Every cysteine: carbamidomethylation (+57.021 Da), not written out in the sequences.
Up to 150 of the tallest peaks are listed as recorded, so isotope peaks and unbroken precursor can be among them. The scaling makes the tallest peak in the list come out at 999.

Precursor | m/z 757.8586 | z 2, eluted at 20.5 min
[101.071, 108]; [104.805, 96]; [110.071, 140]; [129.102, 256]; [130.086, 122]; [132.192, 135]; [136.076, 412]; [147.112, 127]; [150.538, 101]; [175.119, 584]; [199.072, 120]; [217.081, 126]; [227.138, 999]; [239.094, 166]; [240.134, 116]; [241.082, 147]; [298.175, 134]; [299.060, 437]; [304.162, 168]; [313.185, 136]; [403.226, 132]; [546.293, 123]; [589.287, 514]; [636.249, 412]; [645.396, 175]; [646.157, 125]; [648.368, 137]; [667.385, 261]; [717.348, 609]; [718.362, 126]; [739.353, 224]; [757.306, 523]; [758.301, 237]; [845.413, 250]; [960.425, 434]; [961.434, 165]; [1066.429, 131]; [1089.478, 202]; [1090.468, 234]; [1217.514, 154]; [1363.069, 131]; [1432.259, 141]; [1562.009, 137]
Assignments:
175.119,y1 +R
304.162,y2 +E
403.226,y3 +V
589.287,y5 +GE
717.348,y7 +GA
845.413,y8 +Q
960.425,y9 +D
1089.478,y10 +E
1217.514,y11 +Q
227.138,b2 +[+42.0106]-AL
298.175,b3 +A
313.185,int. LAQ
101.071,Imm-Q
961.434,y9 iso1
Best candidate: [+42.0106]-ALAQEDQGAGEVER (confidence 0.99)
Share of listed intensity explained: 45%; Backbone bonds with an ion: 10 of 13; Protein's organism: Homo sapiens; Stretches of unproven order: A1-L2, G8-A9, G10-E11

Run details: Sample: Homo sapiens. Sample conditions: run type: fraction series; material: post-mortem brain tissue; clinical group: dementia; fraction: ERLIC fraction 19. Cleaved with trypsin. Fragmentation | HCD.